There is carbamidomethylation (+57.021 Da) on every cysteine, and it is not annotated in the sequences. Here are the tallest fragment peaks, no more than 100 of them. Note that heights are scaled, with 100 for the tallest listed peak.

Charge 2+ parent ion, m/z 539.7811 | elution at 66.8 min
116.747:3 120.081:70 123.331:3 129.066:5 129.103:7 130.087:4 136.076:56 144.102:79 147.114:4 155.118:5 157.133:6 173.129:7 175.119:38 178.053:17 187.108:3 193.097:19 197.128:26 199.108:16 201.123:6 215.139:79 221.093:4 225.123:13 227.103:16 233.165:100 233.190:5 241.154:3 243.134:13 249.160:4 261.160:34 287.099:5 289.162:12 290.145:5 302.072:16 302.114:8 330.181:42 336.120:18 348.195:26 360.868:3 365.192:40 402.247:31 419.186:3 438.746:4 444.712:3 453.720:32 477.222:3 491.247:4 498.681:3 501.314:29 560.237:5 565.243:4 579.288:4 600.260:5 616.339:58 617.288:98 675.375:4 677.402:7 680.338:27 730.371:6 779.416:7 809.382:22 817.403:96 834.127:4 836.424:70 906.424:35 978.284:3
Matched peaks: 175.12 y(1)+, 289.16 y(2)+, 402.25 y(3)+, 501.31 y(4)+, 616.34 y(5)+, 836.42 y(7)+, 243.13 b(2)+, 225.12 b(2)-H2O+, 560.24 b(5)-H2O+, 215.14 a(2)+, 336.12 GYD internal, 491.25 YDVL internal, 136.08 Imm-Y
Peptide matches:
- EIGYDVLNR, 99%
Chemical formula: C47H75N13O16 | Calculated monoisotopic mass: 1077.5455 Da | Mass error: +2.0 ppm | Explained intensity: 31% | Bonds covered: 6 of 8 | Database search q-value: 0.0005 | Neutral mass: 1077.548 Da | Order not shown by the fragments: E1-I2, G3-Y4

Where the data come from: The sample: organism: Liquorilactobacillus hordei; strain: TMW 1.1822; material: whole culture cells; treatment: none (single culture); time: 10 hour; medium: water kefir medium. The proteins had been digested by trypsin. Mass spectrometer: Q Exactive HF. Fragmentation method: HCD.